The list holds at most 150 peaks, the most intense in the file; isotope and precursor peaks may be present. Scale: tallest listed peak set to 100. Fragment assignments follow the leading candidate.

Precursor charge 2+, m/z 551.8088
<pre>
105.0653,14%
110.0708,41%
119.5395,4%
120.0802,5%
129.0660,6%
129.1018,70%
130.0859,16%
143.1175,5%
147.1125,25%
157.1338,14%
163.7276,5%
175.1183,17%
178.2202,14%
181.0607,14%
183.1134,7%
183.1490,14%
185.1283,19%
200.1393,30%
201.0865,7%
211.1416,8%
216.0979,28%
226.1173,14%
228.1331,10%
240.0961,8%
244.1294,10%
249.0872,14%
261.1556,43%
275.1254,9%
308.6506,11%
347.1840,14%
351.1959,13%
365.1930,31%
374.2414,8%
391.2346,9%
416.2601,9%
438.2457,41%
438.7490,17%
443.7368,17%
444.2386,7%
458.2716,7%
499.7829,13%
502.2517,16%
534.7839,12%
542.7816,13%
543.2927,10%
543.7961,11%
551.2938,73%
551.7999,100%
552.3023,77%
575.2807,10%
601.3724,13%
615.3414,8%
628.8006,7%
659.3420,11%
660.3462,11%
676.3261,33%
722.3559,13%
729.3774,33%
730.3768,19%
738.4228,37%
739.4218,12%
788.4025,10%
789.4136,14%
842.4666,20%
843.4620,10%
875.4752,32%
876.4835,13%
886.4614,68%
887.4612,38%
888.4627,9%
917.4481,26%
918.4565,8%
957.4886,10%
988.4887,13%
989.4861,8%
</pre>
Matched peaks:
mz,ion
147.1125,y1+ +K
261.1556,y2+ +N
374.2414,y3+ +L
601.3724,y5+ +NL
738.4228,y6+ +H
875.4752,y7+ +H
438.2457,y7++
228.1331,b2+ +NL
365.1930,b3+ +H
502.2517,b4+ +H
308.6506,b5++ +N
729.3774,b6+ +L
842.4666,b7+ +L
129.1018,y1-H2O+
130.0859,y1-NH3+
244.1294,y2-NH3+
347.1840,b3-H2O+
200.1393,a2+
543.2927,prec-NH3++
275.1254,internal HH
110.0708,immonium H
438.7490,y7++ 13C
543.7961,prec-NH3++ 13C
730.3768,b6+ 13C
739.4218,y6+ 13C
876.4835,y7+ 13C
Top candidate: NLHHNLLNK - firm, 99%
PTMs: none
Formula: C48H79N17O13
Error: -1.2 ppm
Matched intensity: 40%
Backbone bonds with an ion: 7 of 8
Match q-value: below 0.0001
Observed mass: 1101.603 Da

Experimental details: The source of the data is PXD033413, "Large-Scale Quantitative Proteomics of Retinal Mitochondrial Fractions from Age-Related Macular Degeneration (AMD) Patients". Species of origin: Homo sapiens. The enzyme used for digestion was trypsin. MS instrument: Orbitrap Fusion Lumos.